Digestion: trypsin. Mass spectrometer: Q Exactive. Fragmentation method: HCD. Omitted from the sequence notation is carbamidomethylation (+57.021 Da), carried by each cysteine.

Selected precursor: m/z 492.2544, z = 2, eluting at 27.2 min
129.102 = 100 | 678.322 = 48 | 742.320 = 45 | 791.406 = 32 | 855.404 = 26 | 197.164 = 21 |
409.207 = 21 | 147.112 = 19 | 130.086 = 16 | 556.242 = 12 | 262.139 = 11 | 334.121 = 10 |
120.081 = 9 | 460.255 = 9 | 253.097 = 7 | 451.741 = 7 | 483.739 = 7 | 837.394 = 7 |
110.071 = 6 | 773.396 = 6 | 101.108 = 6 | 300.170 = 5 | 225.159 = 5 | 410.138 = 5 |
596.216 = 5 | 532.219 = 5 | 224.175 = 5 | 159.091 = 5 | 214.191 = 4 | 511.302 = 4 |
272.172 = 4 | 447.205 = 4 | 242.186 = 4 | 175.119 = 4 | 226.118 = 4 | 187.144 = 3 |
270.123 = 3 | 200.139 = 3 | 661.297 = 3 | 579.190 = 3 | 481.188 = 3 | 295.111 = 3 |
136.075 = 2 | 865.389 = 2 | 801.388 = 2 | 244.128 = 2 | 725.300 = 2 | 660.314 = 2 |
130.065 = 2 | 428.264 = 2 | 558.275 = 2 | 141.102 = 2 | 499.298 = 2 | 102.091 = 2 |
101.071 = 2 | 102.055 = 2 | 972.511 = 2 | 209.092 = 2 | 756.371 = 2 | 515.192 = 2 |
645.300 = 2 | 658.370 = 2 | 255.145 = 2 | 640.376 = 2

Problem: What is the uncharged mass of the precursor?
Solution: Computed: 982.494 Da. Method: (m/z − 1.00728) × 2.

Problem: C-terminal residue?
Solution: Lysine (K)

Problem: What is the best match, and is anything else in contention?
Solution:
* KIWM(ox)FDK: confident

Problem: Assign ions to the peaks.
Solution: 101.108: a1 | 120.081: imm(F) | 129.102: y1-H2O | 130.086: y1-NH3 | 147.112: y1 | 159.091: imm(W) | 214.191: a2 | 224.175: b2-H2O | 225.159: b2-NH3 | 242.186: b2 | 244.128: y2-H2O | 262.139: y2 | 409.207: y3 | 410.138: internal M(ox)FD | 428.264: b3 | 447.205: internal IWM(ox) | 460.255: prec-CH4SO 2+ | 481.188: internal WM(ox)F | 483.739: prec-NH3 2+ | 511.302: b4-CH4SO | 556.242: y4 | 558.275: b4-NH3 | 596.216: internal WM(ox)FD | 658.370: b5-CH4SO | 678.322: y5-CH4SO | 725.300: y5-NH3 | 742.320: y5 | 773.396: b6-CH4SO | 791.406: y6-CH4SO | 837.394: b6 | 855.404: y6

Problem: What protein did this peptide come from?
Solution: NAD-dependent malic enzyme, mitochondrial (ME2, P23368), residues 340 to 346.